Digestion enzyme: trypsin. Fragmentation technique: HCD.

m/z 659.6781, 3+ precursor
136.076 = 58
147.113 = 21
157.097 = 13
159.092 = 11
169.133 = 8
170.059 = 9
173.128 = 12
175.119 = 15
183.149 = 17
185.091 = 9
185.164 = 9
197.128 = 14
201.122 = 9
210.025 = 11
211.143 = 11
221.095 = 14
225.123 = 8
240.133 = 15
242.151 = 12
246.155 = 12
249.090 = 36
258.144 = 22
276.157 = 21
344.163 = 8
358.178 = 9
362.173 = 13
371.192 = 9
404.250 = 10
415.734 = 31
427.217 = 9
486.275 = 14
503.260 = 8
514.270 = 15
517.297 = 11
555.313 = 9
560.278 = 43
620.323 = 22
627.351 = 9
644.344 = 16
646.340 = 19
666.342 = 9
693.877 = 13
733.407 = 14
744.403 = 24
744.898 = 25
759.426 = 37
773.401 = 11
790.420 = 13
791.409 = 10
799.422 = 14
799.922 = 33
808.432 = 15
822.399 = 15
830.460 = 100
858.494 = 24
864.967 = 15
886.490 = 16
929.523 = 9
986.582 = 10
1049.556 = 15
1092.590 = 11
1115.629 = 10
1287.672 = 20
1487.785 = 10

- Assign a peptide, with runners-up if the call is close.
  M[+15.9949]TIQTVGDEKVLEQIEK
Probability: 99%
Close rivals: none

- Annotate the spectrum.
  y1 (147.113), int VG (157.097), int TV-CO (173.128), b2-CH4SO (185.091), int TV (201.122), a2 (221.095), int IQ (242.151), b2 (249.090), y2-H2O (258.144), y2 (276.157), b3-H2O (344.163), b3 (362.173), int LEQ (371.192), y4 (517.297), b10²⁺ (560.278), y11²⁺ (644.344), y5 (646.340), b12²⁺ (666.342), y12²⁺ (693.877), y13²⁺ (744.403), y13²⁺ 13C (744.898), y6 (759.426), y14-H2O²⁺ (799.422), y14-NH3²⁺ (799.922), y14²⁺ (808.432), y7 (858.494), y15²⁺ (864.967), y8 (986.582), y9 (1115.629), y11 (1287.672), y13 (1487.785)

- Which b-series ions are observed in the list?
  b2, b3, b10 and b12.

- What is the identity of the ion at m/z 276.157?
  m/z 276.157 is assigned as y2, that is, the last 2 residues (EK), charge 1+.

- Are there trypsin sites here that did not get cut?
  The enzyme failed to cut after K10, giving a count of 1.

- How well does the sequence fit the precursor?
  Theoretical m/z 659.6785; mass error -0.6 ppm.